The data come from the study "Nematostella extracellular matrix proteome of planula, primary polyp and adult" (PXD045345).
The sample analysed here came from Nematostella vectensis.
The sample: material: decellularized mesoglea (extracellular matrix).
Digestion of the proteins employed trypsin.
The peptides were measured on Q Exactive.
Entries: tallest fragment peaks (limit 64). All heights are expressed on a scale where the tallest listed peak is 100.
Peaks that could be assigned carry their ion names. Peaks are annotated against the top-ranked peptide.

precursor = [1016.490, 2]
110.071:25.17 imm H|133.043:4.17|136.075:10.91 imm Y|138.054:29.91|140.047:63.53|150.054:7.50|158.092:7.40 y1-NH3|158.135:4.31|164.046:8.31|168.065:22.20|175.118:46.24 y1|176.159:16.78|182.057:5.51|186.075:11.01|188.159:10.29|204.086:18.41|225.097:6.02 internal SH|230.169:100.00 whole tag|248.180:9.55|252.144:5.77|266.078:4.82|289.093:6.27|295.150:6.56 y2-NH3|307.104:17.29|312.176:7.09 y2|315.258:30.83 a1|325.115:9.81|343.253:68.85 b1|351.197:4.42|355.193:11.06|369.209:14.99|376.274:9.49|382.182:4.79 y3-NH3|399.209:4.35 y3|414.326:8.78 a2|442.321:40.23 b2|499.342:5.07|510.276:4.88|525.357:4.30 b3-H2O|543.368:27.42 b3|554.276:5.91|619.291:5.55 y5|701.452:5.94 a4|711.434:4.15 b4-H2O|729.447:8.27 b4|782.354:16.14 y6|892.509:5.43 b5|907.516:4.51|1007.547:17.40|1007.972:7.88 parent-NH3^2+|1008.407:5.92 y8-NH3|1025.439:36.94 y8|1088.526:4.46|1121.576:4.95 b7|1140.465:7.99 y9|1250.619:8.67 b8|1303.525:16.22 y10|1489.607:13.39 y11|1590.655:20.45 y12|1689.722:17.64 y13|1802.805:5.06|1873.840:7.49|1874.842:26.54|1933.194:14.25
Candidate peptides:
- [TMT6plex]-LVTWYDNEYGYSHR	99%
Modified residues: a TMT 6/10/11-plex tag on the N-terminus
Elemental formula: C91[13C]4H131N22[15N]O27
Bond coverage: 12 of 13
Source protein: Glyceraldehyde-3-phosphate dehydrogenase (NEMVEDRAFT_v1g243086, A7S5Y2)
Protein positions: 309-322
Organism: Nematostella vectensis
Observed mass: 2030.965 Da
Order taken from the database: G10-Y11